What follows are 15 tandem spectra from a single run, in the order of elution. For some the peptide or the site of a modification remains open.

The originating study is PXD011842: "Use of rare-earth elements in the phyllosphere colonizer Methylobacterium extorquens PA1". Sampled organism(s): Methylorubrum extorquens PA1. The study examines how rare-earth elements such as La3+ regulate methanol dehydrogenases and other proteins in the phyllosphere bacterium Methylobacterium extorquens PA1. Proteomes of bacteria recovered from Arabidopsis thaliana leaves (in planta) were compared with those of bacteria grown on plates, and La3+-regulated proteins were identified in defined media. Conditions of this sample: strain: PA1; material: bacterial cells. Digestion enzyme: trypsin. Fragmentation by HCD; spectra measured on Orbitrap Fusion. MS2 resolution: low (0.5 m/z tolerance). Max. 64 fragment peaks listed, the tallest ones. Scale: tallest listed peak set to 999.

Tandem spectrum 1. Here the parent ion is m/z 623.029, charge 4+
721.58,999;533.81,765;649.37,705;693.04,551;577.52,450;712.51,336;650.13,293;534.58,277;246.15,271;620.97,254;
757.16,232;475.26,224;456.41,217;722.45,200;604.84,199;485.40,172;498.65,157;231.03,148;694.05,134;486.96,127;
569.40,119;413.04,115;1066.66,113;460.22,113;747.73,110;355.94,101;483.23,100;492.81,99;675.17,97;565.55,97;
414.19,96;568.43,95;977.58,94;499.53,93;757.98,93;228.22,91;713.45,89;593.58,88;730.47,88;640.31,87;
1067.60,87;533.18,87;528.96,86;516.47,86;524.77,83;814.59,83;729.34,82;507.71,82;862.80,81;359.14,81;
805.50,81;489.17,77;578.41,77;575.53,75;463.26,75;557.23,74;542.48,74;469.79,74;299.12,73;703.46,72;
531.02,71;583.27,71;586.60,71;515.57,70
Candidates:
1. SGTANSTGAN(deam)DAGSGSSPGASGKGHEAR 0.70
2. SGTAN(deam)STGANDAGSGSSPGASGKGHEAR 0.20
Fragment assignments for the leading candidate: [(228.22, "b3-H2O or y2-H2O"), (246.15, "b3 or y2"), (299.12, "b4-H2O"), (485.40, "y10 2+"), (533.81, "y11 2+"), (569.40, "y5"), (577.52, "y12 2+"), (620.97, "y13 2+"), (649.37, "y14 2+"), (693.04, "y15 2+"), (703.46, "b17-H2O 2+"), (712.51, "b17 2+"), (721.58, "y16 2+"), (729.34, "b9-H2O"), (730.47, "b9-NH3"), (757.16, "y17 2+"), (814.59, "y18 2+"), (977.58, "b11 or y22-H2O 2+"), (1066.66, "y11"), (1067.60, "y11 isotope")]

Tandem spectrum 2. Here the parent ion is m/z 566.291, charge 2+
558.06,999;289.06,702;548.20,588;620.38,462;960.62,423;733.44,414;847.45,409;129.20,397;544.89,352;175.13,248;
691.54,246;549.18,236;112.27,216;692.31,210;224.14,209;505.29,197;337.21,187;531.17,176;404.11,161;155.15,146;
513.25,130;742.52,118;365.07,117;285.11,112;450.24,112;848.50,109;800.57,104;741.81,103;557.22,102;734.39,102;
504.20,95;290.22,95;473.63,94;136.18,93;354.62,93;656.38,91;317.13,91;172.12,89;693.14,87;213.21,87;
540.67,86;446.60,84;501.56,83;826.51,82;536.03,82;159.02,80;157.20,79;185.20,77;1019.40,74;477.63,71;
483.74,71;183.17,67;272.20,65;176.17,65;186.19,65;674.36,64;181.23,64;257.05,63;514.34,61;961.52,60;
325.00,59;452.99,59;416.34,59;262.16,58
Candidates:
1. (carb)-KINIDTDNR 0.75
2. K(carb)INIDTDNR 0.15
Fragment assignments for the leading candidate: [(157.20, "y1-H2O"), (172.12, "b1"), (175.13, "y1"), (272.20, "y2-NH3"), (285.11, "b2"), (289.06, "y2"), (404.11, "y3"), (505.29, "y4"), (557.22, "parent-H2O 2+"), (620.38, "y5"), (733.44, "y6"), (734.39, "y6 isotope"), (826.51, "b7-NH3"), (847.45, "y7"), (848.50, "y7 isotope"), (960.62, "y8"), (961.52, "y8 isotope")]

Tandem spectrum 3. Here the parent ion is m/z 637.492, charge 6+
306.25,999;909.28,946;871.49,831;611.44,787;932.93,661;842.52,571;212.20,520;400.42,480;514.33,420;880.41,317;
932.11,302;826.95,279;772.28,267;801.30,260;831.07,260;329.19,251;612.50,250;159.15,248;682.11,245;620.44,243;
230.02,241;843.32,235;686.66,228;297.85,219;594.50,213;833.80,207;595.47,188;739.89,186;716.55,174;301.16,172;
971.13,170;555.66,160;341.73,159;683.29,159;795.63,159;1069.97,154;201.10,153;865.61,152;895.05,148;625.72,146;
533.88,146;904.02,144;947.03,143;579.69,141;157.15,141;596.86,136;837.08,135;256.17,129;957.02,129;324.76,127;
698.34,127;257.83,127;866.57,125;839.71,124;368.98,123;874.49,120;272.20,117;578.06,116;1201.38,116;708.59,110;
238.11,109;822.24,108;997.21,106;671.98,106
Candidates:
1. ASAALSPASTHQAAQQNGHQPSHRPGPEPLLAPNAGPR as its M+1 isotope 0.60
2. ASAALSPASTHQAAQQN(deam)GHQPSHRPGPEPLLAPNAGPR 0.25
Fragment assignments for the leading candidate: [(157.15, "y1-H2O"), (159.15, "b2"), (212.20, "b3-H2O"), (230.02, "b3"), (257.83, "y5 2+"), (272.20, "y2"), (301.16, "b4"), (306.25, "y6 2+"), (329.19, "y3"), (341.73, "y7 2+"), (400.42, "y4"), (514.33, "y5"), (611.44, "y6"), (612.50, "y6 isotope"), (795.63, "y8"), (932.11, "y18 2+")]

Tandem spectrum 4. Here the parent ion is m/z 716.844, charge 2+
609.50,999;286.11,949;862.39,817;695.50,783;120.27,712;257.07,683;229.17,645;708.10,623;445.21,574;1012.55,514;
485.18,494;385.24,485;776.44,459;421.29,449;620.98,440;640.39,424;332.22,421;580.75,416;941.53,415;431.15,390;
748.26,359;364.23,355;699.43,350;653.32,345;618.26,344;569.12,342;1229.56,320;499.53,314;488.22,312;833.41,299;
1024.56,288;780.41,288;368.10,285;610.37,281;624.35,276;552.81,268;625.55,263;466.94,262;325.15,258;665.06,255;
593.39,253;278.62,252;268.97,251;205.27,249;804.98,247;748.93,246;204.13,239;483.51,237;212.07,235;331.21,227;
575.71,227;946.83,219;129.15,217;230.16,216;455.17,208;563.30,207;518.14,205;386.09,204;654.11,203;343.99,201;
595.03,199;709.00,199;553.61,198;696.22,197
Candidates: unknown

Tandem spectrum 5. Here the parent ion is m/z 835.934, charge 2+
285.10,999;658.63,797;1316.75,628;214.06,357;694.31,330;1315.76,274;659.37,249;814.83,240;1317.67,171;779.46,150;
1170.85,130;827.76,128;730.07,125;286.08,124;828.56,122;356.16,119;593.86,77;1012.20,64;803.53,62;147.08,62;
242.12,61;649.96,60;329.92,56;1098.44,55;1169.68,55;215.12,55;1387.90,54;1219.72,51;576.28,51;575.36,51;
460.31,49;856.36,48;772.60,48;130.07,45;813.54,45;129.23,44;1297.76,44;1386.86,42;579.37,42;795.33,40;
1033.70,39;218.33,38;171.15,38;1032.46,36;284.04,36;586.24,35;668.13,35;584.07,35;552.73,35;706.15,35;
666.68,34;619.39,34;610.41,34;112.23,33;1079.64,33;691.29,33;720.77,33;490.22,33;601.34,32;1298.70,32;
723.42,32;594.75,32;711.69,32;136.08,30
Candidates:
1. (carb)-AVAAPGETKIDDELAK 0.85
Molecular formula: C71H119N19O27
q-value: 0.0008
Fragment assignments: [(130.07, "y1-NH3"), (147.08, "y1"), (214.06, "b2"), (285.10, "b3"), (356.16, "b4"), (460.31, "y4"), (575.36, "y5"), (658.63, "y12 2+"), (694.31, "y13 2+"), (803.53, "y7"), (827.76, "parent-NH3 2+"), (1032.46, "y9"), (1079.64, "b11-NH3"), (1315.76, "y12")]

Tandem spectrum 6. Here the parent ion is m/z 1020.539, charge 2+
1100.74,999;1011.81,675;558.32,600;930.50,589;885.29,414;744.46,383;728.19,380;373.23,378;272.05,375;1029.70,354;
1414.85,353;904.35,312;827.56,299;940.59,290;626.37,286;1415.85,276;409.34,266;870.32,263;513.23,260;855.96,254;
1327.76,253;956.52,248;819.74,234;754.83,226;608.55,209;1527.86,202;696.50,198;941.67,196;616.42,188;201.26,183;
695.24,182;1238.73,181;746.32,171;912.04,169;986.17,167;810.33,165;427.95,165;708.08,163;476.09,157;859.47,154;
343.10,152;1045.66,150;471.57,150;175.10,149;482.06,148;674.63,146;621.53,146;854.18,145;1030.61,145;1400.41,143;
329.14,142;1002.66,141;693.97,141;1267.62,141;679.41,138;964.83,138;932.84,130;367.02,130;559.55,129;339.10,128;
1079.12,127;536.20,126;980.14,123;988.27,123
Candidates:
1. EAAIQLSNIAVADAN(deam)GKPTR 0.98
Molecular formula: C86H146N26O31
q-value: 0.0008
Fragment assignments: [(175.10, "y1"), (201.26, "b2"), (272.05, "b3"), (373.23, "y3"), (513.23, "b5"), (558.32, "y5"), (608.55, "b6-H2O"), (626.37, "b6"), (695.24, "b7-H2O"), (696.50, "b7-NH3"), (708.08, "y14 2+"), (744.46, "y7"), (810.33, "b8-NH3"), (827.56, "b8"), (859.47, "y8"), (885.29, "y17 2+"), (930.50, "y9"), (940.59, "b9"), (941.67, "b9 isotope"), (1011.81, "parent-H2O 2+"), (1029.70, "y10"), (1030.61, "y10 isotope"), (1100.74, "y11"), (1327.76, "y13"), (1414.85, "y14"), (1415.85, "y14 isotope"), (1527.86, "y15")]

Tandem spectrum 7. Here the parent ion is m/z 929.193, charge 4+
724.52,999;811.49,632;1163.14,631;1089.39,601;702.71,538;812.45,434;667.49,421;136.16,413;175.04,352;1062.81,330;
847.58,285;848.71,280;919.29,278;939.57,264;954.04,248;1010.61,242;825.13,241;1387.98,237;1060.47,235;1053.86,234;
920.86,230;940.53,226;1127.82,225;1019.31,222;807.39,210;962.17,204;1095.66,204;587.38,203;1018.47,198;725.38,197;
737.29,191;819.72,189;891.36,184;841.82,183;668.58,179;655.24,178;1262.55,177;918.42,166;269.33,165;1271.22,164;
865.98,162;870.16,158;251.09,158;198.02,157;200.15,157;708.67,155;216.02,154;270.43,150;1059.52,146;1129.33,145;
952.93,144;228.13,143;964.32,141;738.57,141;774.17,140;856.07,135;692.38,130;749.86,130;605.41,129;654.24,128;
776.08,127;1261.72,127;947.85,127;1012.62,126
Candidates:
1. FDRVYGQQQVMAHQM(ox)SISMAQSYAQSGPNPALR as its M+1 isotope 0.90
Molecular formula: C158H246N48O50S3
Fragment assignments: [(136.16, "immonium Y"), (175.04, "y1"), (587.38, "y11 2+"), (667.49, "y6"), (668.58, "y6 isotope"), (708.67, "b18 3+"), (724.52, "y7"), (725.38, "y7 isotope"), (738.57, "b6"), (776.08, "b20 3+"), (811.49, "y8"), (918.42, "b15 2+"), (939.57, "y9"), (962.17, "b16 2+"), (1010.61, "y10"), (1018.47, "b17 2+"), (1127.82, "b19 2+"), (1163.14, "b20 2+"), (1261.72, "b22-H2O 2+"), (1387.98, "b24 2+")]

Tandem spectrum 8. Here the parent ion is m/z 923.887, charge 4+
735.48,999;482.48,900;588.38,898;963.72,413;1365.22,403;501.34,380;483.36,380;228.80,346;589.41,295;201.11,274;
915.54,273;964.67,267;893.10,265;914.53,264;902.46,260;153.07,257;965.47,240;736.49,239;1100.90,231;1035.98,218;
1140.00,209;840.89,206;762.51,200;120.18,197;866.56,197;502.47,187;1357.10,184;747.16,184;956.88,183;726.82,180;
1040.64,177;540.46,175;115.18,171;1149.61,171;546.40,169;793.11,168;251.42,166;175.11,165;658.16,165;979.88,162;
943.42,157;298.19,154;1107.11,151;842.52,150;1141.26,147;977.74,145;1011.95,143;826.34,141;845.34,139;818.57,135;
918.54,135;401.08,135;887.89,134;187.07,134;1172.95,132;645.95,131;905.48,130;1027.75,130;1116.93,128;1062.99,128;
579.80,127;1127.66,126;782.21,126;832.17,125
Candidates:
1. WKVGDEVIVHCNQDDGDDEECNGGDPMFSPTQR 0.60
Fragment assignments: [(120.18, "immonium F"), (175.11, "y1"), (251.42, "y4 2+"), (482.48, "y8 2+"), (501.34, "y4"), (588.38, "y5"), (589.41, "y5 isotope"), (735.48, "y6"), (736.49, "y6 isotope"), (866.56, "y7"), (943.42, "b26 3+"), (963.72, "y8"), (964.67, "y8 isotope")]

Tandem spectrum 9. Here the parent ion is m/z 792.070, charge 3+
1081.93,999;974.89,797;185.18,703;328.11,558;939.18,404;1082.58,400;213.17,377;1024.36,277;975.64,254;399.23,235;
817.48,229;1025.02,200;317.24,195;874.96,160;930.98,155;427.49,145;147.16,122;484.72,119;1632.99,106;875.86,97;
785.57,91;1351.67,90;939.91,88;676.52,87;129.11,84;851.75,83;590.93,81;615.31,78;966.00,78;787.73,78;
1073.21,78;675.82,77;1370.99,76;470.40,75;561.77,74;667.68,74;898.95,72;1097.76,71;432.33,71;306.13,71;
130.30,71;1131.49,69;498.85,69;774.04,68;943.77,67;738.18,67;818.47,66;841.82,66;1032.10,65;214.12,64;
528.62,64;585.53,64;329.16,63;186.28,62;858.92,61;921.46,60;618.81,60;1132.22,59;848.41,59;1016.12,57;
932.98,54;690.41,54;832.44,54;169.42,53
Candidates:
1. LVDVAQDAVIREVDC(cam)GTTN(deam)GIK 0.95
Molecular formula: C99H168N28O37S
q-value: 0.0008
Fragment assignments: [(129.11, "y1-H2O"), (147.16, "y1"), (185.18, "a2"), (213.17, "b2"), (317.24, "y3"), (328.11, "b3"), (399.23, "a4"), (427.49, "b4"), (432.33, "y4"), (470.40, "a5"), (590.93, "b11 2+"), (675.82, "y12 2+"), (817.48, "y15 2+"), (874.96, "y16 2+"), (921.46, "b17 2+"), (939.18, "y17 2+"), (974.89, "y18 2+"), (1024.36, "y19 2+ or b10"), (1081.93, "y20 2+")]

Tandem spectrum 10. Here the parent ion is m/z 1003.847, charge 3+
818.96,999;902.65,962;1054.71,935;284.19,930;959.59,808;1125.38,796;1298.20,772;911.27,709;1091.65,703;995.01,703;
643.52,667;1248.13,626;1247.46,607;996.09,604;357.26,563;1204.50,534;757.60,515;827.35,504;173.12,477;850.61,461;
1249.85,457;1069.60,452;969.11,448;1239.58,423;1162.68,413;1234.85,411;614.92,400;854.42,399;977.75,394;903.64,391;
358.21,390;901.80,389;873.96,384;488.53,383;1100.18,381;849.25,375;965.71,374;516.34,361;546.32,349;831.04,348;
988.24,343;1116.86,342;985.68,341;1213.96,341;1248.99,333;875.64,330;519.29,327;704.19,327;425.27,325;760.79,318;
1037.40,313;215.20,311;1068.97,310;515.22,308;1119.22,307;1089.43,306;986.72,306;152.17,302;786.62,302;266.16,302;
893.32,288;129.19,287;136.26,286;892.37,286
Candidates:
1. LTSITGNSGATAN(deam)GQGNFLLDTDIKGTLTK 0.40
2. LTSITGNSGATANGQGN(deam)FLLDTDIKGTLTK 0.40
Fragment assignments for the leading candidate: [(129.19, "y1-H2O"), (215.20, "b2"), (516.34, "b5"), (519.29, "y5"), (546.32, "y15 3+ or y10 2+"), (875.64, "y8"), (911.27, "y17 2+"), (1054.71, "y20 2+"), (1091.65, "y10"), (1204.50, "y11"), (1298.20, "y26 2+")]

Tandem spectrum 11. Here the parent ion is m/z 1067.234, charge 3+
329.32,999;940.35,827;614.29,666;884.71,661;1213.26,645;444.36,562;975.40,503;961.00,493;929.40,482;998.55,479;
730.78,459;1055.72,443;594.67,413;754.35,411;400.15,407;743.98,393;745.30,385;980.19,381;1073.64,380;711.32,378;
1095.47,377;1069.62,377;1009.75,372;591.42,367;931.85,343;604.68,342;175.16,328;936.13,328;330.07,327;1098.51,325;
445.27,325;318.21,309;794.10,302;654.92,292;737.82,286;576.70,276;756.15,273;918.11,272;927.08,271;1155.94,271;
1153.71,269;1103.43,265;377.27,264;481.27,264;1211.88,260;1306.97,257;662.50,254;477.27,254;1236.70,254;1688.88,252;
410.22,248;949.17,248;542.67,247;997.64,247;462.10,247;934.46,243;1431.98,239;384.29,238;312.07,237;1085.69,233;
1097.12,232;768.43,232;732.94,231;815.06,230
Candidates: unknown

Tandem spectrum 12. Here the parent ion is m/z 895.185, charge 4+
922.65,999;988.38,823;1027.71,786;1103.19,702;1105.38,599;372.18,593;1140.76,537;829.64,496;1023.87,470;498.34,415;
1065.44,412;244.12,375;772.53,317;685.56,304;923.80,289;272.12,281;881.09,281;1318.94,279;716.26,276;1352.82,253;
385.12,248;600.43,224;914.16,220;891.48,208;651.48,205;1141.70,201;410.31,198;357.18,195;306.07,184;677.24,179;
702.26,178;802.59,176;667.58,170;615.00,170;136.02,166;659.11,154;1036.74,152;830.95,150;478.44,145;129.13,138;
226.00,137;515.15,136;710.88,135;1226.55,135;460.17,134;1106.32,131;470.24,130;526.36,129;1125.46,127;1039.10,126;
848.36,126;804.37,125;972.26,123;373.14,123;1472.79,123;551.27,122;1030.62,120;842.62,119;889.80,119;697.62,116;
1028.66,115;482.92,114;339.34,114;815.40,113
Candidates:
1. N(deam)GVLISNDKGEAVAYAMWNLEDRGPMMIEPGAK 0.95
Molecular formula: C155H245N41O50S3
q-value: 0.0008
Fragment assignments: [(136.02, "immonium Y"), (244.12, "a3"), (272.12, "b3"), (357.18, "a4"), (372.18, "y4"), (373.14, "y4 isotope"), (385.12, "b4"), (470.24, "a5"), (498.34, "b5"), (600.43, "b12 2+"), (651.48, "y12 2+"), (659.11, "y17 3+"), (685.56, "b14 2+"), (772.53, "y14 2+"), (802.59, "b16 2+"), (829.64, "y15 2+"), (922.65, "y16 2+"), (988.38, "y17 2+"), (1023.87, "y18 2+"), (1027.71, "y28 3+"), (1030.62, "y10"), (1065.44, "y29 3+ or b20-H2O 2+"), (1103.19, "y30 3+"), (1105.38, "y19 2+"), (1140.76, "y20 2+"), (1318.94, "y24 2+")]

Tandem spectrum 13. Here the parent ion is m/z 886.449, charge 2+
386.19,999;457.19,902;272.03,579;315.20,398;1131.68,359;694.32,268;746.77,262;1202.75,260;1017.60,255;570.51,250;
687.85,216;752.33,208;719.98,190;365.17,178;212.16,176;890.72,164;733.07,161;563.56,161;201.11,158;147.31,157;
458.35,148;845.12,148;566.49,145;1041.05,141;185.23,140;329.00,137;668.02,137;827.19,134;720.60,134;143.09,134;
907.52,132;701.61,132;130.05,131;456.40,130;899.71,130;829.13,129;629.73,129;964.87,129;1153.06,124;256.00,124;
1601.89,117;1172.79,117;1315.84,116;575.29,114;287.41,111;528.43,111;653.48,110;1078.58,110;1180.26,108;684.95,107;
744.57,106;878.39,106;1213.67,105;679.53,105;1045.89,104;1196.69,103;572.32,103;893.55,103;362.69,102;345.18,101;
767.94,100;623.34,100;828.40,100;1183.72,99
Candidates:
1. (carb)-AAEAAIANPLLDDVSMK 0.80
Fragment assignments: [(147.31, "y1"), (315.20, "b3"), (365.17, "y3"), (386.19, "b4"), (457.19, "b5"), (458.35, "b5 isotope"), (566.49, "y10 2+"), (570.51, "b6"), (623.34, "b7-H2O"), (694.32, "y6"), (1017.60, "y9"), (1078.58, "b11"), (1131.68, "y10"), (1202.75, "y11"), (1315.84, "y12")]

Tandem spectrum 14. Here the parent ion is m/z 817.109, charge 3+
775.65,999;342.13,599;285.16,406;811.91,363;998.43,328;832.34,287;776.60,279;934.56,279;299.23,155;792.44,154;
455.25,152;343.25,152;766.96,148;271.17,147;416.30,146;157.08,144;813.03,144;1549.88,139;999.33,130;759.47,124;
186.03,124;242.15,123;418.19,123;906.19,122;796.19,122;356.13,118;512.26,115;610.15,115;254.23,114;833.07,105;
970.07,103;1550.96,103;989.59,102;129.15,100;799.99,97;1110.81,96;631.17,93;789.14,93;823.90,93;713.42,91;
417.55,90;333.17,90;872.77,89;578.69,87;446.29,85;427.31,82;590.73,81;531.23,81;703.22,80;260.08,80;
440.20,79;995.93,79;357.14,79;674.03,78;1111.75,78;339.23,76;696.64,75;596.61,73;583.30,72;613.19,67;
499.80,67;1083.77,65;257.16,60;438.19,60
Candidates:
1. (carb)-IQGIGAGFIPDNLHTDILDGVLK 0.90
Molecular formula: C110H177N29O34
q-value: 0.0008
Fragment assignments: [(129.15, "a1 or y1-H2O"), (157.08, "b1"), (242.15, "y2-H2O"), (257.16, "a2"), (260.08, "y2"), (285.16, "b2"), (342.13, "b3"), (416.30, "y4"), (427.31, "a4"), (438.19, "b4-NH3"), (455.25, "b4"), (512.26, "b5"), (531.23, "y5"), (583.30, "b6"), (775.65, "y14 2+"), (832.34, "y15 2+"), (998.43, "y19 2+"), (1549.88, "y14"), (1550.96, "y14 isotope")]

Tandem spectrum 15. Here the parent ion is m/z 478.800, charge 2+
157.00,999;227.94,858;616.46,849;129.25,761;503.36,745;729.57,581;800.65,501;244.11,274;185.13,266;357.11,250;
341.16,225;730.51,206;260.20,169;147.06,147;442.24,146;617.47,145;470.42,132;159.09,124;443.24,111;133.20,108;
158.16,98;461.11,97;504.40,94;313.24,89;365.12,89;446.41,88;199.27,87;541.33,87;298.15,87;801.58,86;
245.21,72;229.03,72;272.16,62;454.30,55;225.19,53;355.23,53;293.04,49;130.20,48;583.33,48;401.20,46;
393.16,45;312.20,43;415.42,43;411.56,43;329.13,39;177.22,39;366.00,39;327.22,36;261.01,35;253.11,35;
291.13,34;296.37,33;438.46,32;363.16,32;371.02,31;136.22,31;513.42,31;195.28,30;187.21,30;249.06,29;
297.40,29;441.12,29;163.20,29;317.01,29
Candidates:
1. (carb)-LAIIGWIK 0.85
Molecular formula: C47H77N11O10
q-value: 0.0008
Fragment assignments: [(129.25, "a1"), (147.06, "y1"), (157.00, "b1"), (159.09, "immonium W"), (227.94, "b2"), (260.20, "y2"), (313.24, "a3"), (341.16, "b3"), (446.41, "y3"), (454.30, "b4"), (503.36, "y4"), (504.40, "y4 isotope"), (616.46, "y5"), (617.47, "y5 isotope"), (729.57, "y6"), (730.51, "y6 isotope"), (800.65, "y7"), (801.58, "y7 isotope")]